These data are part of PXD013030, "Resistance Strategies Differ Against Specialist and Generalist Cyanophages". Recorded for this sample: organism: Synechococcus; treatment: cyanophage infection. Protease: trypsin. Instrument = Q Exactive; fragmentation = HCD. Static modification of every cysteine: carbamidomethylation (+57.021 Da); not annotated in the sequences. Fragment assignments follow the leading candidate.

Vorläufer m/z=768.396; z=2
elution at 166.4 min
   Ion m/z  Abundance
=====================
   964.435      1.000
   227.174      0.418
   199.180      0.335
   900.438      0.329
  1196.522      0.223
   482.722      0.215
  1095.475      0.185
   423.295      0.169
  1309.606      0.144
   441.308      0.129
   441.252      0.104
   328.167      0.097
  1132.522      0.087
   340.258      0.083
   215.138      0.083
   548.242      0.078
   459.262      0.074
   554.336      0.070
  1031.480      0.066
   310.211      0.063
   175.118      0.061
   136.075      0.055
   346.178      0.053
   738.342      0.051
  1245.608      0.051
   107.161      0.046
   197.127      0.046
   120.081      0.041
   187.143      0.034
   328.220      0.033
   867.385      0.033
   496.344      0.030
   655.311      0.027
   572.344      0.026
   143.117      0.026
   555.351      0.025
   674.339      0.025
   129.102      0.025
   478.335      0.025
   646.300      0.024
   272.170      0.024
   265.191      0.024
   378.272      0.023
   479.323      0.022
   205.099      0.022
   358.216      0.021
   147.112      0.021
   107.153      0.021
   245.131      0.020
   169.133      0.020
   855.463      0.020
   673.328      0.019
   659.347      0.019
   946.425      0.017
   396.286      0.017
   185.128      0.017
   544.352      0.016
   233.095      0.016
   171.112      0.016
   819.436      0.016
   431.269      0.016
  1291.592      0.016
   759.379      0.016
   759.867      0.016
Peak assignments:
175.12	y1 +R
738.34	y6
867.39	y7 +E
964.44	y8 +P
482.72	y8 2+
1095.48	y9 +M
548.24	y9 2+
1196.52	y10 +T
1309.61	y11 +L
655.31	y11 2+
227.17	b2 +LI
340.26	b3 +L
441.31	b4 +T
572.34	b5 +M
674.34	y6-CH4SO
900.44	y8-CH4SO
946.43	y8-H2O
1031.48	y9-CH4SO
1132.52	y10-CH4SO
1245.61	y11-CH4SO
1291.59	y11-H2O
646.30	y11-H2O 2+
423.30	b4-H2O
554.34	b5-H2O
199.18	a2
544.35	a5
759.38	precursor-H2O 2+
187.14	internal-LT-CO
197.13	internal-LT-H2O
205.10	internal-TM-CO
215.14	internal-LT
233.10	internal-TM
310.21	internal-ILT-H2O
328.17	internal-LTM-H2O
328.22	internal-ILT
346.18	internal-LTM
459.26	internal-ILTM
Possible peptides:
#1 LILTMPESM(ox)SLER, tentative, 50%
#2 LILTMPESM(ox)SIER, tentative, 50%
The sequence fits with Ile and with Leu.